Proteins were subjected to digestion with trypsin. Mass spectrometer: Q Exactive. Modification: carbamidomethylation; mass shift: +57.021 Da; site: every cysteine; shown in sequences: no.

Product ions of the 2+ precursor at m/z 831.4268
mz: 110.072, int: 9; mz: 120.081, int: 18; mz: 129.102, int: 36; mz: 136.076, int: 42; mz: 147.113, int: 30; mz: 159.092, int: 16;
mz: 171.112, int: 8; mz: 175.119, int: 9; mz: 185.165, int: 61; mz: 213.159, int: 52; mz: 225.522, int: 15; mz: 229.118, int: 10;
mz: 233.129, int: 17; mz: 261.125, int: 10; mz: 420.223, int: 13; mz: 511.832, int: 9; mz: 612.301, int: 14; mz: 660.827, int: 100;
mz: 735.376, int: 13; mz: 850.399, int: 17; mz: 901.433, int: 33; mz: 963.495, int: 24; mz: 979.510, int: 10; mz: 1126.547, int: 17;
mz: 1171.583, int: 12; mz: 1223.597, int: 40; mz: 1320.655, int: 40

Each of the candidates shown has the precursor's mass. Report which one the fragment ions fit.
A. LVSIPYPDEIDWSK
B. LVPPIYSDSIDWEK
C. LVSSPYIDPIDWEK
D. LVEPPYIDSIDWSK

The answer is D. How many b and y ions match? 3 for A, 2 for B, 2 for C and 11 for D.

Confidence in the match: very high
Identified fragments:
| m/z | ion |
|---|---|
| 147.113 | y1 |
| 420.223 | y3 |
| 735.376 | y6 |
| 850.399 | y7 |
| 963.495 | y8 |
| 1126.547 | y9 |
| 1223.597 | y10 |
| 612.301 | y10 2+ |
| 1320.655 | y11 |
| 660.827 | y11 2+ |
| 213.159 | b2 |
| 129.102 | y1-H2O |
| 185.165 | a2 |
| 229.118 | int. VE |
| 233.129 | int. PY-CO |
| 261.125 | int. PY |
| 136.076 | immonium Y |
| 159.092 | immonium W |